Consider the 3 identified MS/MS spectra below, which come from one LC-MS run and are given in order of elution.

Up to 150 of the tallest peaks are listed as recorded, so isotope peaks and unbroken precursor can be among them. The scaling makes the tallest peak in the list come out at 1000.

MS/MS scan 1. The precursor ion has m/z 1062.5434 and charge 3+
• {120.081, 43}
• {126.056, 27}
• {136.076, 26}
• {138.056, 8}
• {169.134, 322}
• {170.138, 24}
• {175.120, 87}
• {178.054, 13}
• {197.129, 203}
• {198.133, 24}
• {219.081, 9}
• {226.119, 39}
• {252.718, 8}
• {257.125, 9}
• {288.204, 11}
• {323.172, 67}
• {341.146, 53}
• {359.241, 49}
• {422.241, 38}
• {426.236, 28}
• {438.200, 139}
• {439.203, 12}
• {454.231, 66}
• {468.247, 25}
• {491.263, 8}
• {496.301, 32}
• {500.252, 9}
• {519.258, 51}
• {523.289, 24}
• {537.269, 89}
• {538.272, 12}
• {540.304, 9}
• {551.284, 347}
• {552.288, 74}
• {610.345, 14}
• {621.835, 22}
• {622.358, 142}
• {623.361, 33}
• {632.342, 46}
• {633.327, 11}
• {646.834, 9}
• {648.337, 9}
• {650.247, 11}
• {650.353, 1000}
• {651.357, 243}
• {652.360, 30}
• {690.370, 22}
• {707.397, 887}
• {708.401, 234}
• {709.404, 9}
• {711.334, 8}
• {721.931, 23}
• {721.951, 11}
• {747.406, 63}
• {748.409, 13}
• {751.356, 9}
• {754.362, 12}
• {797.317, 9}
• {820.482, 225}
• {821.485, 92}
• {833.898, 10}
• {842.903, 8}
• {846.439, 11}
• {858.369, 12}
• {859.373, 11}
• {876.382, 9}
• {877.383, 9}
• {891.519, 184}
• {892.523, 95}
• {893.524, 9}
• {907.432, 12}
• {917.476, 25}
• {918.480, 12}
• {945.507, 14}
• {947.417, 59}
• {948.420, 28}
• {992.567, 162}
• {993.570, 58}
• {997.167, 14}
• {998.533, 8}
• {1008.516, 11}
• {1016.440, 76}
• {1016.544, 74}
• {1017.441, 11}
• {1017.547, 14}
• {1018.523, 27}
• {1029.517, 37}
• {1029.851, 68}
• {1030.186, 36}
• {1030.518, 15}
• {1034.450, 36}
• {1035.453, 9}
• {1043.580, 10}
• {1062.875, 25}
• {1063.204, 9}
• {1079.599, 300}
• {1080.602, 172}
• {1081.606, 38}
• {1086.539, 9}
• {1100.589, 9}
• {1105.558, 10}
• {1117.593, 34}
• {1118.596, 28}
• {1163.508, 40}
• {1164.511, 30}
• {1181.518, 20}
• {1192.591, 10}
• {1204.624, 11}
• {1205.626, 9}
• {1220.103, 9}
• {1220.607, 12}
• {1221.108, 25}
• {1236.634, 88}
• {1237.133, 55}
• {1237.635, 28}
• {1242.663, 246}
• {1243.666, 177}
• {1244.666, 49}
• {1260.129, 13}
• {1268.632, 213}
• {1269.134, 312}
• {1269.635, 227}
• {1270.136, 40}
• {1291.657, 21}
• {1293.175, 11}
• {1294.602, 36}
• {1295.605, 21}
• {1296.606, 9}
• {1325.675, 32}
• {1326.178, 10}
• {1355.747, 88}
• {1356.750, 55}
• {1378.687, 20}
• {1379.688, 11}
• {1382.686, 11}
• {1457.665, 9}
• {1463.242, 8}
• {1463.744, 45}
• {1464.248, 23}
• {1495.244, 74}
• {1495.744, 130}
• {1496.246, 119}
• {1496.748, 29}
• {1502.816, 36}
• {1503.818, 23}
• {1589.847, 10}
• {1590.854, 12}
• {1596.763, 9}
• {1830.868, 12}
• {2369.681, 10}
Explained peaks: F immonium 120.081, Y immonium 136.076, a2 169.134, a2 M+1 170.138, y1 175.120, b2 197.129, b2 M+1 198.133, M(ox)A internal 219.081, PQ internal 226.119, y2 288.204, PPQ internal 323.172, PQD internal 341.146, y3 359.241, b4 422.241, PPQD internal 438.200, PPQD internal M+1 439.203, PQDL internal 454.231, PPTAT internal 468.247, y4 496.301, b5-18 519.258, b5 537.269, b5 M+1 538.272, y10^2+ 540.304, PPQDL internal 551.284, PPQDL internal M+1 552.288, y5 610.345, y11^2+ 621.835, a6 622.358, a6 M+1 623.361, b6-18 632.342, b6-17 633.327, PPQDLP internal 648.337, b6 650.353, b6 M+1 651.357, b6 M+2 652.360, y6-17 690.370, y6 707.397, y6 M+1 708.401, y6 M+2 709.404, b7 747.406, b7 M+1 748.409, y7 820.482, y7 M+1 821.485, y8 891.519, y8 M+1 892.523, y8 M+2 893.524, b9 945.507, y9 992.567, y9 M+1 993.570, y28^3+ 997.167, b10-18 998.533, b10 1016.544, b10 M+1 1017.547, y29^3+ 1029.517, y29^3+ M+1 1029.851, y29^3+ M+2 1030.186, y29^3+ M+3 1030.518, y10 1079.599, y10 M+1 1080.602, y10 M+2 1081.606, b11 1117.593, b11 M+1 1118.596, b12 1204.624, b12 M+1 1205.626, y23^2+ 1220.103, y23^2+ M+1 1220.607, y23^2+ M+2 1221.108, y24-64^2+ 1236.634, y24-64^2+ M+1 1237.133, y24-64^2+ M+2 1237.635, y11 1242.663, y11 M+1 1243.666, y11 M+2 1244.666, y24-17^2+ 1260.129, y24^2+ 1268.632, y24^2+ M+1 1269.134, y24^2+ M+2 1269.635, y24^2+ M+3 1270.136, b13 1291.657, y12 1355.747, y12 M+1 1356.750, b14 1378.687, b14 M+1 1379.688, y26^2+ 1382.686, y28-64^2+ 1463.242, y28^2+ 1495.244, y28^2+ M+1 1495.744, y28^2+ M+2 1496.246, y28^2+ M+3 1496.748, y13 1502.816, y13 M+1 1503.818, y14 1589.847, y14 M+1 1590.854, b16 1596.763, b18 1830.868
Sequences that fit:
1. VPPQDLPPTATSSSM(ox)ASFLYSTALPNHAIR - 0.95
Formula: C141H221N37O45S; Calculated monoisotopic mass: 3184.5863 Da

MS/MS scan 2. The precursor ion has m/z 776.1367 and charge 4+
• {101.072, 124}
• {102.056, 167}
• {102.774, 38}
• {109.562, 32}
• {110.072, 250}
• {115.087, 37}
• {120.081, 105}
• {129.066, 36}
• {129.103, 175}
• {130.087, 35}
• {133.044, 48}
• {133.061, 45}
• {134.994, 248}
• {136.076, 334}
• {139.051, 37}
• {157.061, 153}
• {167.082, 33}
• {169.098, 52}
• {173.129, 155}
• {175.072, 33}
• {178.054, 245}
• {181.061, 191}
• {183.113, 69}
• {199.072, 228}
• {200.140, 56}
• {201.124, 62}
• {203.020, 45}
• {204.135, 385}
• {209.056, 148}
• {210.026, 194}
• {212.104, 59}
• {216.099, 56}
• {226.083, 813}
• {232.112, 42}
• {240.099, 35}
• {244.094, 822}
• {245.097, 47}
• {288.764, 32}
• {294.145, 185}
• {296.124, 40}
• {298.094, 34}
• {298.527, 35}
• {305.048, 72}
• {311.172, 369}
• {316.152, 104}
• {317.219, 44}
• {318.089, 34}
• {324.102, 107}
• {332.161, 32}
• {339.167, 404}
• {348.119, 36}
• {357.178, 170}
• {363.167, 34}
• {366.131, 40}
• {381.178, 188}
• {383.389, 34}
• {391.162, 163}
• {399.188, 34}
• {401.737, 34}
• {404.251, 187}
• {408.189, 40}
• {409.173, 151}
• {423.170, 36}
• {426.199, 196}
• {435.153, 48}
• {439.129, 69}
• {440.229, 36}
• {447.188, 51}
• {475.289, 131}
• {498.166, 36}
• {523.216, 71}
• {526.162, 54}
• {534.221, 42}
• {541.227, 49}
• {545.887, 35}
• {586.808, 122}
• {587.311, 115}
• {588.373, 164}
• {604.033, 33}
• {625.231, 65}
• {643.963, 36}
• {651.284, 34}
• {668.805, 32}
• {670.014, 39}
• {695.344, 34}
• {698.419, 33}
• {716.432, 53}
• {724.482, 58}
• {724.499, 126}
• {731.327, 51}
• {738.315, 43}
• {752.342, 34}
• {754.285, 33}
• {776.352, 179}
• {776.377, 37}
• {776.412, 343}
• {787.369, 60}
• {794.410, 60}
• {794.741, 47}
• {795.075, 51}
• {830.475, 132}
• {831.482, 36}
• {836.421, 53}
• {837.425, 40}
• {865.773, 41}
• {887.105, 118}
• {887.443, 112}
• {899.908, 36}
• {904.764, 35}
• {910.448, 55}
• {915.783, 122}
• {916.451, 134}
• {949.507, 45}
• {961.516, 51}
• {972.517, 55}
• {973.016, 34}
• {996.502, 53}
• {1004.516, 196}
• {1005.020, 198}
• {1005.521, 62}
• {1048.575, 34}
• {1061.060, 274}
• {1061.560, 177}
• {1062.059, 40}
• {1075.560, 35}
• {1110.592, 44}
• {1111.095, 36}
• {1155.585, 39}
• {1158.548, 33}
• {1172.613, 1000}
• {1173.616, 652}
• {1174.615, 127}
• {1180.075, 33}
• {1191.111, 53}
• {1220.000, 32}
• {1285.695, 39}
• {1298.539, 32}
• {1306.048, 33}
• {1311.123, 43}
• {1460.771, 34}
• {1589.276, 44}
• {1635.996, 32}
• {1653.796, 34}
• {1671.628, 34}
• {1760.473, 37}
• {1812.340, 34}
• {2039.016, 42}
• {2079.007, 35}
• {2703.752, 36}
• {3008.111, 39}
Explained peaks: Q immonium 101.072, a1 102.056, H immonium 110.072, y1-18 129.103, y1-17 130.087, C(cam) immonium 133.044, Y immonium 136.076, LS-28 internal 173.129, LS-18 internal 183.113, LS internal 201.124, y2 204.135, PN internal 212.104, a2 216.099, b2-18 226.083, b2 244.094, PM(ox) internal 245.097, LSD internal 316.152, y3 317.219, YC(cam) internal 324.102, b3-18 339.167, SDY-18 internal 348.119, b3 357.178, SDY internal 366.131, y4 404.251, YC(cam)V internal 423.170, b4-18 426.199, DYC(cam) internal 439.129, y5 475.289, SDYC(cam) internal 526.162, b5-18 541.227, y11^2+ 586.808, y11^2+ M+1 587.311, y6 588.373, y18^3+ 670.014, y7-18 698.419, y7 716.432, y8 830.475, y8 M+1 831.482, b15-18^2+ 899.908, y24^3+ 915.783, y9 961.516, y18-64^2+ 972.517, y18-64^2+ M+1 973.016, y18^2+ 1004.516, y18^2+ M+1 1005.020, y18^2+ M+2 1005.521, y19^2+ 1061.060, y19^2+ M+1 1061.560, y19^2+ M+2 1062.059, y10 1075.560, y20^2+ 1110.592, y20^2+ M+1 1111.095, y11-17 1155.585, y11 1172.613, y11 M+1 1173.616, y11 M+2 1174.615, y12 1285.695
Sequences that fit:
1. ENLSDYC(cam)VLGQRPM(ox)HLPNMNQLASLGK - 0.99
Formula: C131H213N39O42S3; Calculated monoisotopic mass: 3100.4892 Da

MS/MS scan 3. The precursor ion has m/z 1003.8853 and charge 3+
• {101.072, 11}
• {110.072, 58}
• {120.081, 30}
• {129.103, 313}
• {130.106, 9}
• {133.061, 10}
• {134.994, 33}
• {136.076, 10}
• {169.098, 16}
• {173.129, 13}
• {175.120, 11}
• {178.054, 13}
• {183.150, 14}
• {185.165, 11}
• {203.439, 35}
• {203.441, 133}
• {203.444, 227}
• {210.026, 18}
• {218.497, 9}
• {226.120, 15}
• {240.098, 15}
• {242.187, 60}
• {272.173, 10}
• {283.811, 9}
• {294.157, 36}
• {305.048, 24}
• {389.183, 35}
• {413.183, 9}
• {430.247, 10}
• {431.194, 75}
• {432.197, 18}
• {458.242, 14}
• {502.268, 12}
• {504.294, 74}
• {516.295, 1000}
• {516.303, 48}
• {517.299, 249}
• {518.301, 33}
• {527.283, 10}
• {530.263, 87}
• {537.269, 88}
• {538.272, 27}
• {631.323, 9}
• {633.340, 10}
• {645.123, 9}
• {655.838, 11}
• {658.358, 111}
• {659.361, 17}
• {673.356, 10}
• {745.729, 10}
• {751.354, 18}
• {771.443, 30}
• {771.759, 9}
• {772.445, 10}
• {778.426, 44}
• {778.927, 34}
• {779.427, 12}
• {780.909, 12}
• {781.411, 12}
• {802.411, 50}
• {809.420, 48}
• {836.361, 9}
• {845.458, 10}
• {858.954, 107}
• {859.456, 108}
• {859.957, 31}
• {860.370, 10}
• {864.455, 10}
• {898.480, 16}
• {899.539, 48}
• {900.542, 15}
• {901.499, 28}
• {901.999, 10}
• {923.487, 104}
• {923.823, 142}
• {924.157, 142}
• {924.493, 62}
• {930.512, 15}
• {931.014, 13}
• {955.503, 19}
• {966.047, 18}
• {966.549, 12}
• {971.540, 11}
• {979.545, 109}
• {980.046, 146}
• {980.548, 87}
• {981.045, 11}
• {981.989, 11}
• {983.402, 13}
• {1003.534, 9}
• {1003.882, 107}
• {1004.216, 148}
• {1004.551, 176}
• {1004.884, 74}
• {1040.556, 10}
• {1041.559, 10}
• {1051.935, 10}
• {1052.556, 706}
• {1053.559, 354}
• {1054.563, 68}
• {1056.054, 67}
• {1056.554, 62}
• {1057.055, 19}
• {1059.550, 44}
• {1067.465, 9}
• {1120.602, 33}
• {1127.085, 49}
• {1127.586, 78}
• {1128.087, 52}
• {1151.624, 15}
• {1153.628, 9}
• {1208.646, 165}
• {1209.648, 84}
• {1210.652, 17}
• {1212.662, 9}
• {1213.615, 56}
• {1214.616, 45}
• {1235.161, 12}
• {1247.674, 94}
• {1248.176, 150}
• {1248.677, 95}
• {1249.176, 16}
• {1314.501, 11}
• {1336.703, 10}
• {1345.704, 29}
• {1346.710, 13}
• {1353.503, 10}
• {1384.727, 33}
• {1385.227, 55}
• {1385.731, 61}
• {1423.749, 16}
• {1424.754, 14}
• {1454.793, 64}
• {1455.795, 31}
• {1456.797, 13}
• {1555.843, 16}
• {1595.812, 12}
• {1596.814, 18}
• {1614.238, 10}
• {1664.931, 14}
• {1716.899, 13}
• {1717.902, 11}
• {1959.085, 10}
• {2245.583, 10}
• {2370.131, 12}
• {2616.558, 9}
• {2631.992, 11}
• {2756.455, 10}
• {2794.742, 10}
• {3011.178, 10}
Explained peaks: H immonium 110.072, F immonium 120.081, y1 175.120, b2 242.187, y2 272.173, HGV internal 294.157, KPGF internal 430.247, PGFE internal 431.194, PGFE internal M+1 432.197, PLHGV internal 504.294, y4 516.295, y4 M+1 517.299, y4 M+2 518.301, PGFEV internal 530.263, PGPGLD internal 537.269, PGPGLD internal M+1 538.272, y5 631.323, PGFEVK internal 658.358, PGFEVK internal M+1 659.361, y13^2+ 673.356, b7 771.443, b7 M+1 772.445, y15^2+ 778.426, y15^2+ M+1 778.927, y15^2+ M+2 779.427, y8 898.480, b8 899.539, b8 M+1 900.542, b16^2+ 901.499, b16^2+ M+1 901.999, y26^3+ 923.487, y26^3+ M+1 923.823, y26^3+ M+2 924.157, y26^3+ M+3 924.493, y9 955.503, b18^2+ 979.545, b18^2+ M+1 980.046, b18^2+ M+2 980.548, b18^2+ M+3 981.045, precursor^3+ 1003.882, precursor^3+ M+1 1004.216, precursor^3+ M+2 1004.551, precursor^3+ M+3 1004.884, y10 1052.556, y10 M+1 1053.559, y10 M+2 1054.563, y20^2+ 1056.054, y20^2+ M+1 1056.554, y20^2+ M+2 1057.055, y11 1151.624, y12 1208.646, y12 M+1 1209.648, y12 M+2 1210.652, b11 1212.662, b24^2+ 1247.674, b24^2+ M+1 1248.176, b24^2+ M+2 1248.677, b24^2+ M+3 1249.176, y13 1345.704, y13 M+1 1346.710, y26^2+ 1384.727, y26^2+ M+1 1385.227, y26^2+ M+2 1385.731, b13 1454.793, b13 M+1 1455.795, b13 M+2 1456.797, y15 1555.843, b15 1664.931
Sequences that fit:
1. LKPGFEVKPSELEPLHGVPGPGLDPFPR - 0.90
Formula: C141H217N35O38; Calculated monoisotopic mass: 3008.6124 Da

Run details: Sample source (organism): Homo sapiens. Recorded for this sample: strain: U2OS; material: cells; method: Q Exactive HF; fraction: F3. For digestion, trypsin was used. Fragmentation was carried out by HCD.